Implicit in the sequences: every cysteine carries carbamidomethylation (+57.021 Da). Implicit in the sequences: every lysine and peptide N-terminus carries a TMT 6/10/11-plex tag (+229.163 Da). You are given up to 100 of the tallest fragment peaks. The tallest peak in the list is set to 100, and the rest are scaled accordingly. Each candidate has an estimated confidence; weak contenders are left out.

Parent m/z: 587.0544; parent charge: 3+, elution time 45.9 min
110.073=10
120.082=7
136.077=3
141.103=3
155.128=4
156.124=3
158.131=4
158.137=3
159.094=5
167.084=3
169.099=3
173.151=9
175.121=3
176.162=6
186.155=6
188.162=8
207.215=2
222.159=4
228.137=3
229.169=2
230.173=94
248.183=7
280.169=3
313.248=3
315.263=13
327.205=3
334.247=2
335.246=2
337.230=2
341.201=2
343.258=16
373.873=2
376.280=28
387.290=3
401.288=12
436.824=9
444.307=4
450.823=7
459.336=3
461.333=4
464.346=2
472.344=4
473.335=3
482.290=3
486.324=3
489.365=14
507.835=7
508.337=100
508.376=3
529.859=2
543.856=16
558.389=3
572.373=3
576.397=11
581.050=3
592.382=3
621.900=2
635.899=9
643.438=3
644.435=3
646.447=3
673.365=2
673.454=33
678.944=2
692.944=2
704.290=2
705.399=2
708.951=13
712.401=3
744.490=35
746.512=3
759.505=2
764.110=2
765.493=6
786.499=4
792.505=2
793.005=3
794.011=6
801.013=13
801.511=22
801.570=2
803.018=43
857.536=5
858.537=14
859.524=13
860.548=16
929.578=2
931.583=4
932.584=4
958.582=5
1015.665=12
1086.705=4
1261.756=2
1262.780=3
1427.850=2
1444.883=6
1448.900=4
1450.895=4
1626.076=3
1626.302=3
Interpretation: ITKVDAPSLK
P(correct): 0.99
Calculated monoisotopic mass: 1758.1224 Da; Precursor mass error: +10.8 ppm; Explained intensity: 56%; Backbone bonds with an ion: 9 of 9; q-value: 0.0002; Stretches of unproven order: none
Peaks accounted for:
ion	m/z
b5++	508.337
cleaved tag	230.173
y5	744.490
y4	673.454
y1	376.280
b6++	543.856
b1	343.258
y2	489.365
y9++	708.951
a1	315.263
y6	859.524
b3++	401.288
b5	1015.665
y3	576.397
b8++	635.899
b4++	450.823
y7	958.582
b6	1086.705
b2	444.307
precursor-H2O+++	581.050
b7++	592.382
internal AP-CO	141.103
y3-H2O	558.389
internal AP	169.099
y4++	337.230
b3	801.570

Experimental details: Sample details: organism: Mus musculus; material: skin; treatment: vehicle (propylene glycol, ethanol, water); time: 1 week; fraction: 4. Digestion: trypsin. Instrument = Q Exactive; fragmentation = HCD.